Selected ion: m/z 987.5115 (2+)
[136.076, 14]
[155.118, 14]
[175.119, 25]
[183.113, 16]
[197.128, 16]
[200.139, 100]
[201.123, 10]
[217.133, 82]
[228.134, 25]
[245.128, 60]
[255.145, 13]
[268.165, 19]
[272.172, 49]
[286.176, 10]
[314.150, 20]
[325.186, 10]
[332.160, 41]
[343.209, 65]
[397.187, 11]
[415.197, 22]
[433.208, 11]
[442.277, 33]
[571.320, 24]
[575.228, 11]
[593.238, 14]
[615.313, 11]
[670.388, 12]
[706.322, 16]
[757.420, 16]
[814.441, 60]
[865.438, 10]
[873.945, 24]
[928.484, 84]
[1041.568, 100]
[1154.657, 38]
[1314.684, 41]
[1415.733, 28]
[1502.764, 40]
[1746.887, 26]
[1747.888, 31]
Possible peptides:
1) NIPFSTC[+57.0215]ILNGSVEVAPR (99%)
Mods: carbamidomethylation on C7; Molecular formula: C86H140N24O27S; Calculated monoisotopic mass: 1973.0040 Da; Precursor mass error: +2.2 ppm; Bonds covered: 16 of 17; Protein's organism: Aliivibrio salmonicida; Precursor neutral mass: 1973.008 Da; Order not shown by the fragments: N1-I2
Fragment matches:
[136.076, 14] (unassigned)
[155.118, 14] (unassigned)
[175.119, 25] (y1)
[183.113, 16] (unassigned)
[197.128, 16] (unassigned)
[200.139, 100] (a2)
[201.123, 10] (unassigned)
[217.133, 82] (PF-28 internal)
[228.134, 25] (b2)
[245.128, 60] (PF internal)
[255.145, 13] (y2-17)
[268.165, 19] (VAP internal)
[272.172, 49] (y2)
[286.176, 10] (unassigned)
[314.150, 20] (PFS-18 internal)
[325.186, 10] (b3)
[332.160, 41] (PFS internal)
[343.209, 65] (y3)
[397.187, 11] (unassigned)
[415.197, 22] (unassigned)
[433.208, 11] (PFST internal)
[442.277, 33] (y4)
[571.320, 24] (y5)
[575.228, 11] (unassigned)
[593.238, 14] (PFSTC[+57.0215] internal)
[615.313, 11] (unassigned)
[670.388, 12] (y6)
[706.322, 16] (PFSTC[+57.0215]I internal)
[757.420, 16] (y7)
[814.441, 60] (y8)
[865.438, 10] (y16-17^2)
[873.945, 24] (y16^2)
[928.484, 84] (y9)
[1041.568, 100] (y10)
[1154.657, 38] (y11)
[1314.684, 41] (y12)
[1415.733, 28] (y13)
[1502.764, 40] (y14)
[1746.887, 26] (y16)
[1747.888, 31] (y16 iso1)

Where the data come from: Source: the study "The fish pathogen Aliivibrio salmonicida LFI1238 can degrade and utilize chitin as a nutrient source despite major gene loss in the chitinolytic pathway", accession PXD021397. Source organism: Aliivibrio salmonicida LFI1238. Cultures in minimal medium with 1% beta-chitin harvested at mid-exponential phase; supernatant, pellet and chitin-bound fractions; BugBuster lysis, TCA precipitation, short SDS-gel cleanup, in-gel trypsin digestion, C18 ZipTip; label-free LC-MS/MS on Q Exactive. Protein digestion was performed with trypsin. Instrument: Q Exactive, HCD.